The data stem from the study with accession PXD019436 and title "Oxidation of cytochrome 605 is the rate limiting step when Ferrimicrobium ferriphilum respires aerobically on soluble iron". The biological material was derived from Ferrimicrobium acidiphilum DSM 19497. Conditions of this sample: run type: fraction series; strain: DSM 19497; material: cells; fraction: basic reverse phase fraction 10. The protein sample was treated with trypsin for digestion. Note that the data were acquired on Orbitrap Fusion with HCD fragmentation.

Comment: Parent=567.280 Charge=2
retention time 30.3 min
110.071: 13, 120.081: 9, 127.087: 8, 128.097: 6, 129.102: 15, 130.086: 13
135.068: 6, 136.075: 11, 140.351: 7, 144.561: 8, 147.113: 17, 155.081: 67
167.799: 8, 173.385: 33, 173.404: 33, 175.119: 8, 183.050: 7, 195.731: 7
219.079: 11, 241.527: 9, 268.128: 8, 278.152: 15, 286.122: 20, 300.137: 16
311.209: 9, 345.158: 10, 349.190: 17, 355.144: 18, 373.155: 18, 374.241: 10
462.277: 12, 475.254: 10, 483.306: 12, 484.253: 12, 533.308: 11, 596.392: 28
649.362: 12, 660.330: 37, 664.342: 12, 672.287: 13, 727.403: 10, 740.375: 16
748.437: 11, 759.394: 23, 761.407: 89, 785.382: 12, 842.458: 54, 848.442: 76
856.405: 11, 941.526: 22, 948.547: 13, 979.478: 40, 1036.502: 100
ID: PGMSPMAIAMK, probability 99%
Modifications: none | Theoretical neutral mass: 1132.5443 Da | Explained intensity: 58% | Bond coverage: 10 of 10 | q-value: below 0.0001 | Protein match: Uncharacterized protein (FEAC_01460, A0A0D8FYK0) | Position in protein: 4-14 | Observed mass: 1132.545 Da
Peak annotations: 127.09 a_2+; 129.10 y_1-H2O+; 130.09 y_1-NH3+; 147.11 y_1+; 155.08 b_2+; 219.08 int(MS); 278.15 y_2+; 286.12 b_3+; 300.14 int(PMA); 345.16 a_4+; 349.19 y_3+; 355.14 b_4-H2O+; 373.16 b_4+; 462.28 y_4+; 533.31 y_5+; 664.34 y_6+; 672.29 b_7+; 761.41 y_7+; 785.38 b_8+; 848.44 y_8+; 856.41 b_9+; 979.48 y_9+; 1036.50 y_10+